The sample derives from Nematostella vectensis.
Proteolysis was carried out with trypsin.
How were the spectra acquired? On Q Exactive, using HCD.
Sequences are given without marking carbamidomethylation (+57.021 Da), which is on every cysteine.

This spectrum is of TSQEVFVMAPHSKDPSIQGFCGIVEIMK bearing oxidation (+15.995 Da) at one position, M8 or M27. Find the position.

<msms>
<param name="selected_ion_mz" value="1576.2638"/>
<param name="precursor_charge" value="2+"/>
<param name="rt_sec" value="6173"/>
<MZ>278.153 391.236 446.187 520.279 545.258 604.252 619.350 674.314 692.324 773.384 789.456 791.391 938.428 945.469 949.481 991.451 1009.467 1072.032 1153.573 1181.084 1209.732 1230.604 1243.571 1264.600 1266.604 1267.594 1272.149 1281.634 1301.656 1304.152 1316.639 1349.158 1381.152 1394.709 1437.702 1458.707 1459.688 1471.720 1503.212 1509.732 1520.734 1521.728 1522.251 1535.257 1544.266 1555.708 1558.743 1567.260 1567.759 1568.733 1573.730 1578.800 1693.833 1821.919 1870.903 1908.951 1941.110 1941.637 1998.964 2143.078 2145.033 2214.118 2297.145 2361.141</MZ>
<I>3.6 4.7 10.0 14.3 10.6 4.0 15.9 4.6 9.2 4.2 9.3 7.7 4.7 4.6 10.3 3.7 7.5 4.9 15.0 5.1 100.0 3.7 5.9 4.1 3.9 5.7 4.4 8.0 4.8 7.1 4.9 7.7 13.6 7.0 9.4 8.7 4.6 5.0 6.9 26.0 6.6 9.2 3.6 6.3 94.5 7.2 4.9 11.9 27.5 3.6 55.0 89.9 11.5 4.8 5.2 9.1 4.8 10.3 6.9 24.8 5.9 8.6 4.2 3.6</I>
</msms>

The modification sits at M8, so the peptide is TSQEVFVM(ox)APHSKDPSIQGFCGIVEIMK. Placement on M8 fits b14 at 1573.730, y14 at 1578.800 and y19 at 2143.078; placement on M27 does not.

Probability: 99%
Annotation: 278.153 [y2] | 391.236 [y3] | 446.187 [b4] | 520.279 [y4] | 545.258 [b5] | 619.350 [y5] | 674.314 [b6-H2O] | 692.324 [b6] | 773.384 [b7-H2O] | 789.456 [y7] | 791.391 [b7] | 938.428 [b8] | 945.469 [b9-CH4SO] | 949.481 [y8] | 991.451 [b9-H2O] | 1009.467 [b9] | 1072.032 [y19²⁺] | 1153.573 [y10] | 1181.084 [y21²⁺] | 1230.604 [y22²⁺] | 1243.571 [b11] | 1264.600 [y11-NH3] | 1266.604 [b12-CH4SO] | 1272.149 [y23-CH4SO²⁺] | 1281.634 [y11] | 1304.152 [y23²⁺] | 1316.639 [b24²⁺] | 1381.152 [b25²⁺] | 1394.709 [y12] | 1437.702 [b26²⁺] | 1458.707 [b13] | 1503.212 [b27²⁺] | 1509.732 [b14-CH4SO] | 1544.266 [precursor-CH4SO²⁺] | 1555.708 [b14-H2O] | 1567.260 [precursor-H2O²⁺] | 1567.759 [precursor-NH3²⁺] | 1573.730 [b14] | 1578.800 [y14] | 1693.833 [y15] | 1821.919 [y16] | 1870.903 [b17] | 1908.951 [y17] | 1998.964 [b18] | 2143.078 [y19] | 2214.118 [y20] | 2297.145 [y21-CH4SO] | 2361.141 [y21]